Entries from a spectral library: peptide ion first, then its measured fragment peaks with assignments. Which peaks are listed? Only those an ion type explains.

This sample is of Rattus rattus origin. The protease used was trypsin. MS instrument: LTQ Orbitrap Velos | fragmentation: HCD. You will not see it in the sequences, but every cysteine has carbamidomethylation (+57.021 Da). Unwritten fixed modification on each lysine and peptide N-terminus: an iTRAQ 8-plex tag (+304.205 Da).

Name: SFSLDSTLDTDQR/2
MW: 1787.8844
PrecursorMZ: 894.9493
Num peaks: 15
101.071 7 Q immonium
112.087 8 R-NH3 immonium
157.107 7 y1-H2O
158.092 16 y1-NH3
175.119 63 y1
285.167 8 y2-H2O
286.153 16 y2-NH3
303.177 100 y2
305.210 17 cleaved tag
401.173 5 y3-NH3
519.253 17 y4
598.345 18 a3
608.330 7 b3-H2O
626.342 7 b3
935.443 7 y8
Assignment confidence: almost certain, 99%

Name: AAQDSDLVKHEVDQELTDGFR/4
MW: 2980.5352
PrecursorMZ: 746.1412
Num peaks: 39
110.071 27 H immonium
175.119 14 y1
267.109 10 internal-HE
305.210 16 cleaved tag
376.247 43 b1
379.209 92 y3
447.284 28 b2
494.235 14 y4
558.650 33 b10^3
575.343 14 b3
595.284 38 y5
601.665 100 b11^3
626.658 7 y13^3
634.687 41 b12^3
673.030 68 b13^3
690.369 36 b4
697.377 23 y15^3
708.367 39 y6
715.716 25 b14^3
723.336 26 y12^2
741.638 27 prec-H2O^4
741.887 51 prec-NH3^4
742.137 46 prec-NH3^4+i
758.730 45 b15^3
764.731 18 y17^3
768.942 75 b9^2
796.426 11 b16^3
868.449 16 b18^3
887.447 10 b19^3
892.429 65 b6
893.444 52 b6+i
939.483 33 y13^2
948.444 12 y8-NH3
965.469 36 y8
989.021 13 y14^2
1005.513 23 b7
1080.496 32 y9
1104.581 10 b8
1179.565 24 y10
Assignment confidence: almost certain, 99%

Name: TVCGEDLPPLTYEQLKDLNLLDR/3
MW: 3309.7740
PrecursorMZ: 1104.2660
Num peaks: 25
133.044 15 C(cam) immonium
136.076 9 Y immonium
158.093 8 y1-NH3
175.119 69 y1
302.100 10 internal-GED
305.214 10 cleaved tag
308.196 15 internal-LPP
347.101 16 internal-CGE
403.229 16 y3
406.257 47 b1
409.245 13 internal-PPLT
462.128 42 internal-CGED
477.335 12 a2
487.319 20 b2-H2O
505.326 31 b2
516.310 9 y4
630.357 10 y5
665.356 14 b3
743.441 40 y6
851.411 10 b5
858.471 18 y7
948.427 8 b6-H2O
966.449 100 b6
1051.527 7 a7
1079.539 26 b7
Assignment confidence: almost certain, 99%

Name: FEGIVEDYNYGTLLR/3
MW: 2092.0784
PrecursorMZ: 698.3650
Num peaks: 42
102.055 10 E immonium
136.076 81 Y immonium
158.092 7 y1-NH3
175.119 35 y1
201.124 8 internal-VE-CO
227.066 5 internal-ED-H2O
229.118 7 internal-VE
245.077 5 internal-ED
250.119 6 internal-YN-CO
251.103 13 internal-DY-CO
254.150 11 internal-GTL-H2O
271.177 11 y2-NH3
272.161 3 internal-GTL
278.114 11 internal-YN
279.098 3 internal-DY
288.203 9 y2
304.129 4 internal-YGT-H2O
305.209 9 cleaved tag
322.139 4 internal-YGT
344.148 6 internal-VED
384.260 4 y3-NH3
401.287 7 y3
424.283 13 a1
452.277 39 b1
484.324 6 y4-H2O
502.336 6 y4
541.346 5 y5-H2O
553.325 5 a2
559.357 32 y5
581.320 25 b2
610.346 3 a3
638.342 100 b3
722.420 19 y6
723.430 32 a4
751.426 39 b4
819.438 6 y7-NH3
836.464 13 y7
850.497 8 b5
982.503 4 y8-NH3
999.526 9 y8
1094.564 7 b7
1114.552 5 y9
Assignment confidence: almost certain, 99%